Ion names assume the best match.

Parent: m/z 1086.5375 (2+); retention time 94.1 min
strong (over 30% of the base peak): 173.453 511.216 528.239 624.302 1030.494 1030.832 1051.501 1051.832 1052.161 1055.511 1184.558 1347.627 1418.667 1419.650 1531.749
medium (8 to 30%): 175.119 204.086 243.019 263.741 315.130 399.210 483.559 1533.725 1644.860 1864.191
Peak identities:
  175.119 y1
  399.210 y3
  1055.511 y9
  1184.558 y10
  1347.627 y11
  1418.667 y12
  1531.749 y13
  528.239 b5
  511.216 b5-NH3
  624.302 b6-NH3
  315.130 NEA internal
Ranked matches:
#1 NVNEAILAYENQEATLHSR (prob. 0.90)
Modified residues: none
Theoretical neutral mass: 2171.0607 Da
Backbone bonds with an ion: 8 of 18
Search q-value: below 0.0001
From protein: DNA-directed RNA polymerase subunit beta' (rpoC, A0ABV1D724)
Neutral mass: 2171.060 Da

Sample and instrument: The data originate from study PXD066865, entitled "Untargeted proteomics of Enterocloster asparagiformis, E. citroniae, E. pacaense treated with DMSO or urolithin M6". Sample conditions: material: cell lysate; treatment: vehicle (DMSO); time: 4 h. Enzyme used for proteolysis: trypsin. Measured on Orbitrap Fusion.